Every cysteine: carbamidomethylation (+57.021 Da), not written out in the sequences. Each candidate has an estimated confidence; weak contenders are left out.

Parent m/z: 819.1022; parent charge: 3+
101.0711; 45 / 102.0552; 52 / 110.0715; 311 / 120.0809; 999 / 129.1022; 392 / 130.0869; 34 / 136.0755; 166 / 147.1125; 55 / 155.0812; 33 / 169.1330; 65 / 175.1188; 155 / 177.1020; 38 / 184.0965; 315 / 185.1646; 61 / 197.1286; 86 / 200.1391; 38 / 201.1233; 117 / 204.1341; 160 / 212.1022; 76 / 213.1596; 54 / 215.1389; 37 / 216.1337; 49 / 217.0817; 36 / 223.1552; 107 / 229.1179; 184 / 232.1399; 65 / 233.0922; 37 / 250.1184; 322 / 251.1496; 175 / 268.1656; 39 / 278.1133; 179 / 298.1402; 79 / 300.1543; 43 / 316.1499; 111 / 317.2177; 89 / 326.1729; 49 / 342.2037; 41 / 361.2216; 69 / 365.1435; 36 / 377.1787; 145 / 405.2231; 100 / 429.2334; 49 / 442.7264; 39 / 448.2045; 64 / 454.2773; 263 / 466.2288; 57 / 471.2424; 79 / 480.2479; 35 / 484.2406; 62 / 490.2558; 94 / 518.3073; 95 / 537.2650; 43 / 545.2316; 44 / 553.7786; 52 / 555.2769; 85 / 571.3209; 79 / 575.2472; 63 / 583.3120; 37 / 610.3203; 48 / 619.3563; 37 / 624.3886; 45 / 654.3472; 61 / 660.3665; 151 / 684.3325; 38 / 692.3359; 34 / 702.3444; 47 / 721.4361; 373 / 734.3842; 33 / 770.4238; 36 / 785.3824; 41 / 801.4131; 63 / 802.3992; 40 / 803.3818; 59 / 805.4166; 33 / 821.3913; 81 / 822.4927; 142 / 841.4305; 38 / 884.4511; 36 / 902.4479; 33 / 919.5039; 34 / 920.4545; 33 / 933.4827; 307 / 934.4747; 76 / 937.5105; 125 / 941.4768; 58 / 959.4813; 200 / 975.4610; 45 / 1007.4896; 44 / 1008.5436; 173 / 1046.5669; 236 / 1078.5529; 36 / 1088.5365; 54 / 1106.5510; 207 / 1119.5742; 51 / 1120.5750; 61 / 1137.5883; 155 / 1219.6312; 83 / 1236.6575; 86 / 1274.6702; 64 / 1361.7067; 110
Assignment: VPASK[Succinyl]AFTGFIVEADTPGIHIGK
ID confidence: 95%
Alternatives: none found
Modified residues: succinylation on K5
Molecular formula: C113H175N27O34
Calculated mass: 2454.2795 Da
Precursor mass error: +2.2 ppm
Share of listed intensity explained: 63%
Backbone bonds with an ion: 17 of 22
Measured neutral mass: 2454.285 Da
Residues whose order the peaks leave open: V1-P2, S4-K5, T8-G9, D15-T16, G18-I19
Peaks accounted for: [(102.0552, "E immonium"), (110.0715, "H immonium"), (120.0809, "F immonium"), (129.1022, "y1-H2O"), (130.0869, "y1-NH3"), (147.1125, "y1"), (155.0812, "int. PG"), (169.1330, "a2"), (185.1646, "int. IV-CO"), (197.1286, "b2"), (201.1233, "int. VE-CO"), (204.1341, "y2"), (213.1596, "int. IV"), (217.0817, "int. DT"), (223.1552, "int. IH-CO"), (229.1179, "int. VE"), (251.1496, "int. IH"), (268.1656, "b3"), (298.1402, "int. SK[Succinyl]-H2O"), (300.1543, "int. K[Succinyl]A"), (316.1499, "int. SK[Succinyl]"), (317.2177, "y3"), (342.2037, "int. IVE"), (361.2216, "y7²⁺"), (377.1787, "int. AFTG"), (405.2231, "int. PGIH"), (442.7264, "b8-H2O²⁺"), (454.2773, "y4"), (471.2424, "b9-H2O²⁺"), (480.2479, "b9²⁺"), (484.2406, "int. PASK[Succinyl]"), (518.3073, "int. PGIHI"), (553.7786, "b10²⁺"), (555.2769, "int. PASK[Succinyl]A"), (583.3120, "b5"), (610.3203, "b11²⁺"), (624.3886, "y6"), (654.3472, "b6"), (702.3444, "int. PASK[Succinyl]AF"), (721.4361, "y7"), (801.4131, "b7"), (884.4511, "b8-H2O"), (919.5039, "y9-H2O"), (937.5105, "y9"), (941.4768, "b9-H2O"), (959.4813, "b9"), (1008.5436, "y10"), (1078.5529, "a10"), (1088.5365, "b10-H2O"), (1106.5510, "b10"), (1119.5742, "y11-H2O"), (1120.5750, "y11-H2O isotope"), (1137.5883, "y11"), (1219.6312, "b11"), (1236.6575, "y12")]

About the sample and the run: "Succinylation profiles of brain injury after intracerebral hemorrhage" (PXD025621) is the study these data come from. Material from Mus musculus was analysed. The study asks how lysine succinylation of brain proteins changes after intracerebral hemorrhage in mice. Hemorrhage was induced by collagenase injection into the left striatum, with saline-injected sham controls. Brain tissue was taken 3 days later for label-free quantitative succinylproteomics, with three biological replicates per group. Recorded for this sample: strain: C57BL/6; material: brain tissue; treatment: sham (saline injection); time: 3 days after surgery; extract: succinyllysine-enriched peptides. Protein digestion was performed with trypsin. Instrument = Q Exactive HF; fragmentation = HCD.